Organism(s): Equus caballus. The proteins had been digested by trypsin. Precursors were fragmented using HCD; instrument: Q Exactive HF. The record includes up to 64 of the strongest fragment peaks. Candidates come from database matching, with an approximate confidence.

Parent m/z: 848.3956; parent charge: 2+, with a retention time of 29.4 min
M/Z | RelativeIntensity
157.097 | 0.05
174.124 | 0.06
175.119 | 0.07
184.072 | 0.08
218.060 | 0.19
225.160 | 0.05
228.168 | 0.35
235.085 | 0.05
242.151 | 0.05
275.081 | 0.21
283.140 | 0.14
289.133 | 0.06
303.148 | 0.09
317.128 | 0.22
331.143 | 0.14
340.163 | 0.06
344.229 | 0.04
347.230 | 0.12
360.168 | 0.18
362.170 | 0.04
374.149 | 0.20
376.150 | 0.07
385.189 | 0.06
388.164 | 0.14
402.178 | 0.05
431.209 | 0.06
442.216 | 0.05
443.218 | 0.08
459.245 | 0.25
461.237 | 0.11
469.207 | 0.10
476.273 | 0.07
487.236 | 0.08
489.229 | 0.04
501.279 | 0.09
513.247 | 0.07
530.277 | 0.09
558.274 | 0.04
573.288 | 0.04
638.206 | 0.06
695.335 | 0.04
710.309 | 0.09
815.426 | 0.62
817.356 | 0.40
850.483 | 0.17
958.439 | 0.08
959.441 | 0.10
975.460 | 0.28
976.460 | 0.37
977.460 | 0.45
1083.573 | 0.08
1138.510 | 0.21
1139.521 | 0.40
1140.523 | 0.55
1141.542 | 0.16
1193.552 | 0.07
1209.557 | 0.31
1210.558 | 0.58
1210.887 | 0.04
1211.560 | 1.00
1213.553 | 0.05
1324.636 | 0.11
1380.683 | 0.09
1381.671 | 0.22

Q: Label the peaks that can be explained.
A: 157.097 -> b2 | 242.151 -> internal GIA | 275.081 -> internal GC(cam)G | 289.133 -> a3 | 317.128 -> b3 | 331.143 -> internal C(cam)GI | 340.163 -> internal PNQ | 347.230 -> y3 | 374.149 -> b4 | 388.164 -> internal GC(cam)GI | 402.178 -> internal C(cam)GIA | 459.245 -> y4-NH3 | 469.207 -> internal PNQE | 476.273 -> y4 | 487.236 -> b5 | 530.277 -> a6 | 558.274 -> b6 | 815.426 -> y7 | 958.439 -> y8-NH3 | 975.460 -> y8 | 1138.510 -> y9 | 1209.557 -> y10

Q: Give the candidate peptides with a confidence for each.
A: {"VGC(cam)GIAYC(cam)PNQESLK": "99%"}

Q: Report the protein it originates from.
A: Cysteine rich secretory protein 2 (CRISP2, F7DBP4), residues 197 to 211; it is shared, with other genes numbering 1.